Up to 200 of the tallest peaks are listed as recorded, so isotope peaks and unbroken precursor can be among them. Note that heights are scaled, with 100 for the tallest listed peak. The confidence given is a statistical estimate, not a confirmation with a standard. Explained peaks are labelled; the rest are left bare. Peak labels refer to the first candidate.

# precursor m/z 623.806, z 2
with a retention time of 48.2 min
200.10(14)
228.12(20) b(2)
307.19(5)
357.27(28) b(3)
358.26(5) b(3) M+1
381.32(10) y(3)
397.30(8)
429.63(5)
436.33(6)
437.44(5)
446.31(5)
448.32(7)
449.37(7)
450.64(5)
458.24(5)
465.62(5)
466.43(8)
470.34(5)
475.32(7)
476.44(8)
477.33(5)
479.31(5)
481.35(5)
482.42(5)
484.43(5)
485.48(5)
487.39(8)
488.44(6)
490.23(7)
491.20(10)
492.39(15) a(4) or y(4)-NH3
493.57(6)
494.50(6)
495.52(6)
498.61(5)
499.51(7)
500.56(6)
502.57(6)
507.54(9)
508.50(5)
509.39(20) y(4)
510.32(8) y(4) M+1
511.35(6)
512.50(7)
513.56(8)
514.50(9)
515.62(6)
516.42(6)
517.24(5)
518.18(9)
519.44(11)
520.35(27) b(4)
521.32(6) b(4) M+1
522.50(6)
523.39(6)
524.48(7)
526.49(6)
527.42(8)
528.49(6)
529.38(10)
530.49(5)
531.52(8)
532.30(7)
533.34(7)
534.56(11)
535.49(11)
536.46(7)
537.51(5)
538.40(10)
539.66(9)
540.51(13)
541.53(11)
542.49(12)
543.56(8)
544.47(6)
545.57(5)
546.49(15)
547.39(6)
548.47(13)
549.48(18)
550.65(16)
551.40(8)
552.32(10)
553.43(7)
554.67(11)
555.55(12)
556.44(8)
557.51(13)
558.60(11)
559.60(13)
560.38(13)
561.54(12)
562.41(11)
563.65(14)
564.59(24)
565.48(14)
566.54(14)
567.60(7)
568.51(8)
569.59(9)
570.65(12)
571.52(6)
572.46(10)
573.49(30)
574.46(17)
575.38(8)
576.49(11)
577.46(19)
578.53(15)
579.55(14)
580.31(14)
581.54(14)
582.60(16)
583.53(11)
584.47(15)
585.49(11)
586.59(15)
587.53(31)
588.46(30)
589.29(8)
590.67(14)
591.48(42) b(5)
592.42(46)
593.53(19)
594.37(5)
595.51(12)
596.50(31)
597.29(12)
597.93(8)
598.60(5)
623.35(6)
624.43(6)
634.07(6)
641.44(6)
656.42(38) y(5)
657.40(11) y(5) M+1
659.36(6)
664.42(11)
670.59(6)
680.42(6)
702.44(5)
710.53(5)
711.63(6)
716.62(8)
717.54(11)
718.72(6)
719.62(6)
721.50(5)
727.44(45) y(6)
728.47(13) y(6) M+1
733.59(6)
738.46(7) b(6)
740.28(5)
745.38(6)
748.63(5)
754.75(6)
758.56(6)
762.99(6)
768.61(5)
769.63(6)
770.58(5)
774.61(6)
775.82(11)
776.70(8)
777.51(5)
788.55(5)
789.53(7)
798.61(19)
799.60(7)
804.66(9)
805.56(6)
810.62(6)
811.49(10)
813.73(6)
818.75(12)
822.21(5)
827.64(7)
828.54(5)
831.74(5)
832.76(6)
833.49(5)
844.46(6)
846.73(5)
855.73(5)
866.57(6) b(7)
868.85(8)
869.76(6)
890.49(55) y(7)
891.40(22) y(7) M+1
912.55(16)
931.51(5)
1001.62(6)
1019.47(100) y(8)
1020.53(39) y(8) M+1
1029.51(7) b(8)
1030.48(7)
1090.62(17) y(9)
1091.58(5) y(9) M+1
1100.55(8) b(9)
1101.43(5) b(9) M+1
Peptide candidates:
1) [Carbamidomethyl]-VAEYAFQYAK (confidence 70%)
Precursor neutral mass: 1245.597 Da

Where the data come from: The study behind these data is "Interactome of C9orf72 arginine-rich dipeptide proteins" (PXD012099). Source organism: Drosophila melanogaster. The sample: material: brain (adult neurons); genotype: elavGS-driven polyGR (90-100 repeats) with GSTAP tag; treatment: bait: polyGR; extract: tandem affinity purification (GSTAP). The proteins were cleaved with trypsin. The fragmentation method was CID, and the measurements were made on LTQ Orbitrap Velos. Fragment tolerance: 0.5 m/z.